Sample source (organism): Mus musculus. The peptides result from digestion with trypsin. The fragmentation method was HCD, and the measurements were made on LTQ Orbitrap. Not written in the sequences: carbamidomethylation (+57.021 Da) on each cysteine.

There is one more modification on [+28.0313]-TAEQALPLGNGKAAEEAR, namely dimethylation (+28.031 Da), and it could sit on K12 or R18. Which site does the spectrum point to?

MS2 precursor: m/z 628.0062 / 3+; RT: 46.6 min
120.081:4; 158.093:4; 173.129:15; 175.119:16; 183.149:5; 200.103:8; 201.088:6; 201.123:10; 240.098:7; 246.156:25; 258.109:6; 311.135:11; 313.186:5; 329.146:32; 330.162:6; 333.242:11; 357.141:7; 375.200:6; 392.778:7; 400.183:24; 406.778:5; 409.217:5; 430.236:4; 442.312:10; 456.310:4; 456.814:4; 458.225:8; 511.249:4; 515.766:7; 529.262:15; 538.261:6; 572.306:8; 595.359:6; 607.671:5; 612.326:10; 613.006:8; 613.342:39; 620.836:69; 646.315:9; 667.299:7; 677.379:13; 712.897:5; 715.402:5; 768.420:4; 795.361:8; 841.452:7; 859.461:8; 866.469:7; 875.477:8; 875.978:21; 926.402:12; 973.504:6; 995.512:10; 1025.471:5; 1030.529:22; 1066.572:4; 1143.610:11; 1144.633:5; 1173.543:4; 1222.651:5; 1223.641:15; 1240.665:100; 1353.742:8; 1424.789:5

Supporting ion data: y1 at 175.119, y2 at 246.156 and y6 at 646.315. Fit: K12, not R18. So it is K12: [+28.0313]-TAEQALPLGNGK[+28.0313]AAEEAR.

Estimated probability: 0.90
Peak identities:
m/z 175.119: y1
m/z 246.156: y2
m/z 375.200: y3
m/z 646.315: y6
m/z 859.461: y8
m/z 430.236: y8++
m/z 973.504: y9
m/z 1030.529: y10
m/z 515.766: y10++
m/z 1143.610: y11
m/z 572.306: y11++
m/z 1240.665: y12
m/z 620.836: y12++
m/z 1353.742: y13
m/z 677.379: y13++
m/z 1424.789: y14
m/z 712.897: y14++
m/z 841.452: y16++
m/z 201.123: b2
m/z 330.162: b3
m/z 458.225: b4
m/z 529.262: b5
m/z 158.093: y1-NH3
m/z 1222.651: y12-H2O
m/z 1223.641: y12-NH3
m/z 612.326: y12-NH3++
m/z 768.420: y15-NH3++
m/z 511.249: b5-H2O
m/z 173.129: a2
m/z 200.103: int. QA
m/z 201.088: int. AE
m/z 240.098: int. EQ-H2O
m/z 258.109: int. EQ
m/z 311.135: int. AEQ-H2O
m/z 313.186: int. QAL
m/z 329.146: int. AEQ
m/z 400.183: int. AEQA
m/z 595.359: int. PLGNGK[+28.0313]